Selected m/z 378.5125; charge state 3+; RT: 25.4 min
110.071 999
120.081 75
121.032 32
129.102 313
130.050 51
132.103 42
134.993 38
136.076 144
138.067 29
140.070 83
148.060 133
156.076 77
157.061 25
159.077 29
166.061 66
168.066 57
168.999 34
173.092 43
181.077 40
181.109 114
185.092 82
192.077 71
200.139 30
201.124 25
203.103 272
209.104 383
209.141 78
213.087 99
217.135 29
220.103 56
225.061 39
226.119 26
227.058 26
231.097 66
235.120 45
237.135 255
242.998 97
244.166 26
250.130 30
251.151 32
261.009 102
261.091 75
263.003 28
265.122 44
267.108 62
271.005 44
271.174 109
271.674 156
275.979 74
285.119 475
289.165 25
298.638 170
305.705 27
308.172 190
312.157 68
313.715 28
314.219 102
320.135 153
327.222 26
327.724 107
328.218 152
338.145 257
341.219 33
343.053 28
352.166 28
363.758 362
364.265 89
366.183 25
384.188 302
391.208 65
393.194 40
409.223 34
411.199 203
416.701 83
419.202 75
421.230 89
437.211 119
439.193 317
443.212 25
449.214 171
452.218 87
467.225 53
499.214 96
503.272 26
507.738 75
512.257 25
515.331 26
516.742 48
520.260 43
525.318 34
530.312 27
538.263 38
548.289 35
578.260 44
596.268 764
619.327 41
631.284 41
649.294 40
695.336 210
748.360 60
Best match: TEAHVPDVHE (prob. 99%)
Molecular formula: C48H72N14O18 | Monoisotopic mass: 1132.5149 Da | Share of listed intensity explained: 60% | Cleavages seen: 9 of 9 | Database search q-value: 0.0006 | Source protein: Major vault protein (MVP, Q14764) | Position in protein: 256-265 | Protein's organism: Homo sapiens | Neutral mass: 1132.516 Da
Fragment assignments: 110.071 [Imm-H] | 130.050 [y1-H2O] | 148.060 [y1] | 181.109 [internal-AH-CO] | 203.103 [a2] | 209.104 [internal-AH] | 209.141 [internal-HV-CO] | 213.087 [b2-H2O] | 220.103 [b4++] | 231.097 [b2] | 237.135 [internal-HV] | 267.108 [y2-H2O] | 285.119 [y2] | 298.638 [y5++] | 308.172 [internal-AHV] | 312.157 [internal-VPD] | 320.135 [internal-EAH-H2O] | 338.145 [internal-EAH] | 384.188 [y3] | 411.199 [a4] | 416.701 [y7++] | 439.193 [b4] | 443.212 [y8-H2O++] | 449.214 [internal-HVPD] | 452.218 [y8++] | 499.214 [y4] | 507.738 [y9-H2O++] | 516.742 [y9++] | 538.263 [b5] | 578.260 [y5-H2O] | 596.268 [y5] | 695.336 [y6]

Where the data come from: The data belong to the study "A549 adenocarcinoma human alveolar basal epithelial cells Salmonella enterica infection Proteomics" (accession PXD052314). The study covers Escherichia coli and Homo sapiens. The sample: strain: A549; material: cells. No digest: the peptides were measured without adding a protease. Setup: Orbitrap Exploris 480, HCD.